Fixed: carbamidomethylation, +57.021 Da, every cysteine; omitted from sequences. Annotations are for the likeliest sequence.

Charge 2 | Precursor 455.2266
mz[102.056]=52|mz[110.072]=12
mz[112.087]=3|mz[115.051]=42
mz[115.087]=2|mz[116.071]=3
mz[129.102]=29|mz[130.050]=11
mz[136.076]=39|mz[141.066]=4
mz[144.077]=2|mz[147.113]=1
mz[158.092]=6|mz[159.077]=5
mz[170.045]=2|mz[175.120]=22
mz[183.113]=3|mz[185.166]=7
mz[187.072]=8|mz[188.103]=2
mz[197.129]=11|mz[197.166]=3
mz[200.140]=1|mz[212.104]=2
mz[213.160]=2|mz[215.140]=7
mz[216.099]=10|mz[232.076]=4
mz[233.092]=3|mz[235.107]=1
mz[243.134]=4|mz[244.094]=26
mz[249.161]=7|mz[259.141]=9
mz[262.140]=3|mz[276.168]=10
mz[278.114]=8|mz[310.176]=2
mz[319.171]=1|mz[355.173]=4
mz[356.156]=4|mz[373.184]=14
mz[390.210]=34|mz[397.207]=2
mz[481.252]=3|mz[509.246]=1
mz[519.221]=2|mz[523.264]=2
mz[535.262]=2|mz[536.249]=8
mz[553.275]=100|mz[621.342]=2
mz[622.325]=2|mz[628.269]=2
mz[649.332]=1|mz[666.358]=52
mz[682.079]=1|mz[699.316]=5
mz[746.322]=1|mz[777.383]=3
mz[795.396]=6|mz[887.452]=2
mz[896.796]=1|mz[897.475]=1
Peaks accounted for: 175.120 (y1 +R); 276.168 (y2 +T); 390.210 (y3 +N); 553.275 (y4 +Y); 666.358 (y5 +L); 795.396 (y6 +E); 115.051 (b2 +GG); 244.094 (b3 +E); 158.092 (y1-17); 259.141 (y2-17); 373.184 (y3-17); 535.262 (y4-18); 536.249 (y4-17); 649.332 (y5-17); 216.099 (a3); 159.077 (GE-28 internal); 187.072 (GE internal); 215.140 (EL-28 internal); 243.134 (EL internal); 278.114 (YN internal); 102.056 (Imm-E); 112.087 (Imm-R-17); 136.076 (Imm-Y)
Candidate sequences: {"GGELYNTR": "99%"}
Elemental formula: C38H60N12O14 | Matched intensity: 75% | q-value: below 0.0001 | Residues the ladder does not order: none

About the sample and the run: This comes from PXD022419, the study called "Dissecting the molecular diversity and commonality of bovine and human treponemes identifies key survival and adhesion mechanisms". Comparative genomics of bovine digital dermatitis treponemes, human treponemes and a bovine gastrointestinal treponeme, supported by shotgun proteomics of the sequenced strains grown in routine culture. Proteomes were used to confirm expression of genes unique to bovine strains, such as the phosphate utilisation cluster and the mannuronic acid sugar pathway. Conditions of this sample: material: cell pellet. The protease used was trypsin. Which instrument? Q Exactive.